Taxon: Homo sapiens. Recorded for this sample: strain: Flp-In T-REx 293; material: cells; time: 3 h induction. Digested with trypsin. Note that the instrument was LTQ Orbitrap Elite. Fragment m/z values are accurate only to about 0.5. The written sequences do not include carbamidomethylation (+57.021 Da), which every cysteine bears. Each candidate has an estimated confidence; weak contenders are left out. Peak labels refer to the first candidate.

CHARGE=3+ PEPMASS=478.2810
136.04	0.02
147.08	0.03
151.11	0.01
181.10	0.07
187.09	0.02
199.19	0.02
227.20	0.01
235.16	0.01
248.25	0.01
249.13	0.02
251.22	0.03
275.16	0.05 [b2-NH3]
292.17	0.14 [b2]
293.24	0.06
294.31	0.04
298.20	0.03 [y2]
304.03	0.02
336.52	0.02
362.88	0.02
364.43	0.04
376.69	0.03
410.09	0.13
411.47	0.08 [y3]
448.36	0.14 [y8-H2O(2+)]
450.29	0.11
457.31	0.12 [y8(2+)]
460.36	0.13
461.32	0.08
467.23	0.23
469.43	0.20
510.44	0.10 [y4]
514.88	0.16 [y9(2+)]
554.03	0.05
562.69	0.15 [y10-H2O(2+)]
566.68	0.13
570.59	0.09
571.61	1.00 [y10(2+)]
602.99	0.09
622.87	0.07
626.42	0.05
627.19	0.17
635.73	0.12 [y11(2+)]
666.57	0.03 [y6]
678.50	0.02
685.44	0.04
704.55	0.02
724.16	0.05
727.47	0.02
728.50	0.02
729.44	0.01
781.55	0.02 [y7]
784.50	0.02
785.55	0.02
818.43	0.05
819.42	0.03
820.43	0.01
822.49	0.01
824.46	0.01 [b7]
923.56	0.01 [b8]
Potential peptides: {"YQLDK[Label:2H(4)]DGVVLFK[Label:2H(4)]": 0.99}
Calculated monoisotopic mass: 1431.8213 Da; Cleavages seen: 10 of 11; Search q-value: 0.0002; Order taken from the database: F11-K12